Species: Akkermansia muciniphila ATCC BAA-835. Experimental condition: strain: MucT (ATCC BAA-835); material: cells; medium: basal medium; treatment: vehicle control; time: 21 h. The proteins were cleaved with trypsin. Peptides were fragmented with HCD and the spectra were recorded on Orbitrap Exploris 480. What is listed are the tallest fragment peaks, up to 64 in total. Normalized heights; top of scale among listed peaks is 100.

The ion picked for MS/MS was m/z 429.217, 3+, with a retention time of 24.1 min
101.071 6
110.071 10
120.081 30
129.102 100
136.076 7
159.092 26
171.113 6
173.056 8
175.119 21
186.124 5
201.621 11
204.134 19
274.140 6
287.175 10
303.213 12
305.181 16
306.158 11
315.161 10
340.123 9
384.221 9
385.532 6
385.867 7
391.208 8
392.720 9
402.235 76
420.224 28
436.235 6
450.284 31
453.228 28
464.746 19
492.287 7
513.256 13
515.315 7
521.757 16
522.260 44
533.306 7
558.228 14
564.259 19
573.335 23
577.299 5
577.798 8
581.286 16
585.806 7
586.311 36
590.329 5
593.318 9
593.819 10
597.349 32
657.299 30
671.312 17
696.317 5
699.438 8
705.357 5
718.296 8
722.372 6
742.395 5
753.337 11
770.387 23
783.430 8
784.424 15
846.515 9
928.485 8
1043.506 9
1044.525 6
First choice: KQYLGDQFRM (99%)
Formula: C57H88N16O16S
Share of listed intensity explained: 18%
Cleavages seen: 6 of 9
Protein's organism: Akkermansia muciniphila
Neutral mass: 1284.629 Da
Peaks accounted for:
101.071 6 immonium Q
110.071 10 unassigned
120.081 30 b_2-H2O 2+
129.102 100 unassigned
136.076 7 immonium Y
159.092 26 unassigned
171.113 6 unassigned
173.056 8 unassigned
175.119 21 unassigned
186.124 5 unassigned
201.621 11 unassigned
204.134 19 unassigned
274.140 6 unassigned
287.175 10 unassigned
303.213 12 unassigned
305.181 16 unassigned
306.158 11 y_2
315.161 10 unassigned
340.123 9 unassigned
384.221 9 unassigned
385.532 6 unassigned
385.867 7 unassigned
391.208 8 unassigned
392.720 9 unassigned
402.235 76 unassigned
420.224 28 b_3
436.235 6 unassigned
450.284 31 unassigned
453.228 28 y_3
464.746 19 unassigned
492.287 7 unassigned
513.256 13 unassigned
515.315 7 unassigned
521.757 16 unassigned
522.260 44 unassigned
533.306 7 b_4
558.228 14 unassigned
564.259 19 y_4-NH3
573.335 23 unassigned
577.299 5 unassigned
577.798 8 unassigned
581.286 16 y_4
585.806 7 unassigned
586.311 36 unassigned
590.329 5 b_5
593.318 9 unassigned
593.819 10 unassigned
597.349 32 unassigned
657.299 30 unassigned
671.312 17 unassigned
696.317 5 y_5
699.438 8 unassigned
705.357 5 b_6
718.296 8 unassigned
722.372 6 unassigned
742.395 5 unassigned
753.337 11 y_6
770.387 23 unassigned
783.430 8 unassigned
784.424 15 unassigned
846.515 9 unassigned
928.485 8 unassigned
1043.506 9 unassigned
1044.525 6 unassigned
Probable co-eluting peptide: VSDHFAIIPTGK/3 at m/z 428.90, with y_2 204.13, y_3 305.18, y_4 402.24, y_5 515.32, b_6 657.30, y_7 699.44, b_7 770.39